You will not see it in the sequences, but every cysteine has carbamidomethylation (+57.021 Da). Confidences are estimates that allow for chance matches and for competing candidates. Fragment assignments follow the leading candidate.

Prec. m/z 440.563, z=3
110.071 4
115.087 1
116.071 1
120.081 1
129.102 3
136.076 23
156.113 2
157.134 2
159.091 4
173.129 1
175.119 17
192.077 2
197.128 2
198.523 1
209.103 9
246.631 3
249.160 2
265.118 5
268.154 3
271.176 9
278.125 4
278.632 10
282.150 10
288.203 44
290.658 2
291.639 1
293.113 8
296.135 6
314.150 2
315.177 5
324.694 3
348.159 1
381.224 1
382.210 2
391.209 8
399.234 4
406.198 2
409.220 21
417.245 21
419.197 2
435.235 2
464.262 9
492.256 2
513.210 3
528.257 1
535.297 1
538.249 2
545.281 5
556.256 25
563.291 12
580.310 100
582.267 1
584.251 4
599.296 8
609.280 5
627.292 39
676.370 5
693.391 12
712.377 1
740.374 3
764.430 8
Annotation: 110.071: imm H, 136.076: imm Y, 175.119: y1, 209.103: b2, 265.118: int. YE-CO, 271.176: y2-NH3, 278.125: b3-H2O, 278.632: b5++, 288.203: y2, 290.658: y4++, 293.113: int. YE, 296.135: b3, 314.150: b6++, 348.159: int. SLM[Oxidation], 381.224: a4, 391.209: b4-H2O, 399.234: y3-H2O, 406.198: int. LYE, 409.220: b4, 417.245: y3, 419.197: int. SLM[Oxidation]A, 492.256: b5-CH4SO, 528.257: a5, 538.249: b5-H2O, 556.256: b5, 563.291: b6-CH4SO, 580.310: y4, 599.296: a6, 609.280: b6-H2O, 627.292: b6, 676.370: y5-NH3, 693.391: y5, 712.377: a7, 740.374: b7, 764.430: y6
Shortlist: {"AHSLM[Oxidation]ALYEIR": "99%"}
Molecular formula: C58H94N16O17S
Calculated mass: 1318.6704 Da
Matched intensity: 85%
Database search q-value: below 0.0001
Organism: Sordaria macrospora
Order taken from the database: A1-H2

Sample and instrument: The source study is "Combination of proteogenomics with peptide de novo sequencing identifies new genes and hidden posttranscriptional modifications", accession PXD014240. Organism(s): Sordaria macrospora. The sample: strain: R19027 (wild type); genotype: wild type; genome: PRJNA391581; material: mycelium; time: 7 days; medium: BMM liquid medium; method: trypsin digestion, pH 8. Protease used: trypsin.